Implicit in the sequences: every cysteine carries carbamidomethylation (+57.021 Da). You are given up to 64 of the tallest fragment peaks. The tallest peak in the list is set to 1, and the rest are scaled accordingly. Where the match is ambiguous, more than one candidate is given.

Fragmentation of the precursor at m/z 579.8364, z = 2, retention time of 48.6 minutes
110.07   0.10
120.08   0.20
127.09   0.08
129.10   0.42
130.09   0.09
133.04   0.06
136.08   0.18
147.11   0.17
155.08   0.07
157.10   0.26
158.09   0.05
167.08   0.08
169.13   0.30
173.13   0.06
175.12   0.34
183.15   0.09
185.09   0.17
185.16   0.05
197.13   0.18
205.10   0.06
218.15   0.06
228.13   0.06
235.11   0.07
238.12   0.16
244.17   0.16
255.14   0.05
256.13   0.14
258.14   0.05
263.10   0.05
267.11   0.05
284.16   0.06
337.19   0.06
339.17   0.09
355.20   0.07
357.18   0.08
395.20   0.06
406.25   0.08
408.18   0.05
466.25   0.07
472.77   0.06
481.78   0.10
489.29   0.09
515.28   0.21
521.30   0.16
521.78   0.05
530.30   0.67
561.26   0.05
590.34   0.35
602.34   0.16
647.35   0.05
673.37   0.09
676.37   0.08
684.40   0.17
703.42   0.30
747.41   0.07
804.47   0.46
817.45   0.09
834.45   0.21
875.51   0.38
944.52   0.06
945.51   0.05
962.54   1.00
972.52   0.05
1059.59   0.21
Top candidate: VPSATITWRK, 99%
Mods: none | Formula: C53H87N15O14 | Calculated mass: 1157.6557 Da | Mass error: +2.2 ppm | Protein match: Basement membrane-specific heparan sulfate proteoglycan core protein (HSPG2, P98160) | Position in protein: 1982-1991 | Observed mass: 1157.658 Da | Stretches of unproven order: W8-R9
Fragment matches:
ion	m/z
y8	962.54
y9^2+	530.30
y6	804.47
y1-18	129.10
y7	875.51
y4	590.34
y5	703.42
a2	169.13
internal PS-28	157.10
y9	1059.59
b2	197.13
internal PS	185.09
y1	147.11
y9-18^2+	521.30
internal PSA-18	238.12
internal PSA	256.13
y8^2+	481.78
y1-17	130.09
y3	489.29
internal PS-18	167.08
internal PSAT	357.18
b4	355.20
b4-18	337.19
y8-18	944.52
b3	284.16
y8-18^2+	472.77
y9-17^2+	521.78
y8-17	945.51

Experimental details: Origin (species): Homo sapiens. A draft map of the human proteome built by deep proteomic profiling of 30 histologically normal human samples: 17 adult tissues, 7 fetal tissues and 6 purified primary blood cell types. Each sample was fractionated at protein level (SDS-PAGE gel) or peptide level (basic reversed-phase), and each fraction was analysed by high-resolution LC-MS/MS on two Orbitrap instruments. Sample details: clinical group: histologically normal; time: adult; material: gallbladder; extract: basic reversed-phase peptide fractionation; method: basic reversed-phase fractionation, LTQ Orbitrap Elite; fraction: 12. Frag. method: HCD.